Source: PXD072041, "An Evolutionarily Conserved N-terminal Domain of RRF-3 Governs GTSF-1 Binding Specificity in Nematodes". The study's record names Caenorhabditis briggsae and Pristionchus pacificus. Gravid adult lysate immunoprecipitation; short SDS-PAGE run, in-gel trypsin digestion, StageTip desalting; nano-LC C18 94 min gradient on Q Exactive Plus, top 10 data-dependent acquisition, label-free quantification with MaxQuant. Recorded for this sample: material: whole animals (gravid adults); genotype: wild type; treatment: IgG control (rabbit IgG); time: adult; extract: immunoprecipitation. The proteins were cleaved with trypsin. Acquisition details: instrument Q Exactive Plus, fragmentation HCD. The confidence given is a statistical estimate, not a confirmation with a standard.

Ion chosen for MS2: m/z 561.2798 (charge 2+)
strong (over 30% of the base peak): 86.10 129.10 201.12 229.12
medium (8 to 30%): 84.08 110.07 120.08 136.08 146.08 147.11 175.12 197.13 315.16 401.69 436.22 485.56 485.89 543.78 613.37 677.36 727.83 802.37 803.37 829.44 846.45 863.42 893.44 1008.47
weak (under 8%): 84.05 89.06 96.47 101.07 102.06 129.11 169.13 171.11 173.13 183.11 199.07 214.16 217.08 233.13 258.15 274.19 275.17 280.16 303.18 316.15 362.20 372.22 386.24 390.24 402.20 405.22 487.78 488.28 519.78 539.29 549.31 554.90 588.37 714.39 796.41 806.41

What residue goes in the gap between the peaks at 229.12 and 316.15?
Delta = 87.03; match: serine (S) (residue mass 87.03).

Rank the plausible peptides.
1. IDSEGAIAM[+15.9949]AK | 99%

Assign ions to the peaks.
imm. L/I 86.10, y1-H2O 129.10, a2 201.12, b2 229.12, y7 677.36, y9 893.44, y1 147.11, y4 436.22, y10 1008.47, imm. K-NH3 84.08, y9-CH4SO 829.44, y7-CH4SO 613.37, imm. E 102.06, y5 549.31, y8 806.41, b3 316.15, imm. E-H2O 84.05, y4-CH4SO 372.22

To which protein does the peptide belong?
Cysteine synthase (WBGene00098732, A0A2A6B704, Pristionchus pacificus), residues 1035 to 1045.

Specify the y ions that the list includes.
y1, y4, y5, y7, y8, y9 and y10.